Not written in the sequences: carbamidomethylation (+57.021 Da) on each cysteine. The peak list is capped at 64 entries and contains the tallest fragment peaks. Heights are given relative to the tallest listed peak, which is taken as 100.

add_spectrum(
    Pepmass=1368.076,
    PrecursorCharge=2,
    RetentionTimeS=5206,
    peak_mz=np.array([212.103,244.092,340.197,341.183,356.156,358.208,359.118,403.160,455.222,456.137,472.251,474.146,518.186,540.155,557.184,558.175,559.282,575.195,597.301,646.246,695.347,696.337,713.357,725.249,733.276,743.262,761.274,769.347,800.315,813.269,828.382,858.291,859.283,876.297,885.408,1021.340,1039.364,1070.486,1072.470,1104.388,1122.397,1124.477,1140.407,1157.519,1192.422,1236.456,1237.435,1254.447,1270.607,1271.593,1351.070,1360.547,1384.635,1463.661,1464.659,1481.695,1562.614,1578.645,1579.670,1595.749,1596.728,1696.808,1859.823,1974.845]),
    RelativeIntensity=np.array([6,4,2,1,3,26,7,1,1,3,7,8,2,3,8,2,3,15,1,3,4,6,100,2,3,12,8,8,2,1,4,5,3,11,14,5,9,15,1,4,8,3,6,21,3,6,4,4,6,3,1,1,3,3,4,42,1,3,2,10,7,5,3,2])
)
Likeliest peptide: N(deam)DQDTWDYTNPNLSGQGDPGSNPNK (95%)
Monoisotopic mass: 2734.1379 Da
Matched intensity: 90%
Bond coverage: 18 of 24
Protein's organism: Homo sapiens
Measured neutral mass: 2734.137 Da
Ion assignments: {"212.10": "int NP", "244.09": "int DQ", "340.20": "y3-H2O", "341.18": "y3-NH3", "356.16": "int PGSN", "358.21": "y3", "359.12": "b3", "403.16": "int DTW", "455.22": "y4-NH3", "456.14": "b4-H2O", "472.25": "y4", "474.15": "b4", "518.19": "int DTWD", "557.18": "b5-H2O", "558.18": "b5-NH3", "559.28": "y5", "575.20": "b5", "597.30": "int PNLSGQ", "695.35": "y7-H2O", "696.34": "y7-NH3", "713.36": "y7", "733.28": "a6", "743.26": "b6-H2O", "761.27": "b6", "828.38": "y8", "858.29": "b7-H2O", "859.28": "b7-NH3", "876.30": "b7", "885.41": "y9", "1021.34": "b8-H2O", "1039.36": "b8", "1070.49": "y11", "1072.47": "y20-NH3 2+", "1122.40": "b9-H2O", "1140.41": "b9", "1157.52": "y12", "1236.46": "b10-H2O", "1237.44": "b10-NH3", "1254.45": "b10", "1270.61": "y13", "1384.64": "y14", "1464.66": "y15-NH3", "1481.70": "y15", "1578.65": "b13", "1595.75": "y16", "1696.81": "y17", "1859.82": "y18"}

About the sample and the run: Sample origin: Homo sapiens. Sample conditions: method: Q Exactive, LC-MS/MS. Proteolysis: trypsin. The fragmentation method was HCD.